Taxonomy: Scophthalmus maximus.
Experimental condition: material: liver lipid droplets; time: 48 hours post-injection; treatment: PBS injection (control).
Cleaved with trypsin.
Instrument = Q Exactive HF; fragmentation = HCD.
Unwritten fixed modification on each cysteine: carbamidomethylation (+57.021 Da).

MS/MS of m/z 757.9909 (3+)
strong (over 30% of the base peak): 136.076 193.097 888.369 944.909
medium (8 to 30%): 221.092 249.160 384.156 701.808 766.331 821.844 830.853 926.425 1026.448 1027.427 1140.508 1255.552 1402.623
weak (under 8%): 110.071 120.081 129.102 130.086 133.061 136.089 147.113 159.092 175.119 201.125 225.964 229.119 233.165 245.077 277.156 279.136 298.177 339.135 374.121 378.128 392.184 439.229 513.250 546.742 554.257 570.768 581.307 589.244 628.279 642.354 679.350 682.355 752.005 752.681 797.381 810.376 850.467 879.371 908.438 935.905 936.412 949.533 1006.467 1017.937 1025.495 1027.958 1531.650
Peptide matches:
#1 GYYLDEEFDDVEDKDTYR (confidence 99%)
Calculated mass: 2270.9492 Da; Cleavages seen: 15 of 17; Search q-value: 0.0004; Cleavage: one end was not made by the enzyme; Stretches of unproven order: G1-Y2, T16-Y17
Assignments:
m/z 175.119: y1
m/z 439.229: y3
m/z 554.257: y4
m/z 682.355: y5
m/z 797.381: y6
m/z 926.425: y7
m/z 1025.495: y8
m/z 513.250: y8++
m/z 1140.508: y9
m/z 570.768: y9++
m/z 1255.552: y10
m/z 628.279: y10++
m/z 1402.623: y11
m/z 701.808: y11++
m/z 1531.650: y12
m/z 766.331: y12++
m/z 830.853: y13++
m/z 888.369: y14++
m/z 944.909: y15++
m/z 1026.448: y16++
m/z 221.092: b2
m/z 384.156: b3
m/z 821.844: y13-H2O++
m/z 879.371: y14-H2O++
m/z 935.905: y15-H2O++
m/z 1017.937: y16-NH3++
m/z 193.097: a2
m/z 201.125: internal LD-CO
m/z 229.119: internal LD
m/z 245.077: internal DE
m/z 249.160: internal YL-CO
m/z 277.156: internal YL
m/z 374.121: internal DEE
m/z 378.128: internal FDD
m/z 392.184: internal YLD
m/z 120.081: imm F
m/z 136.076: imm Y
m/z 936.412: y15-H2O++ 13C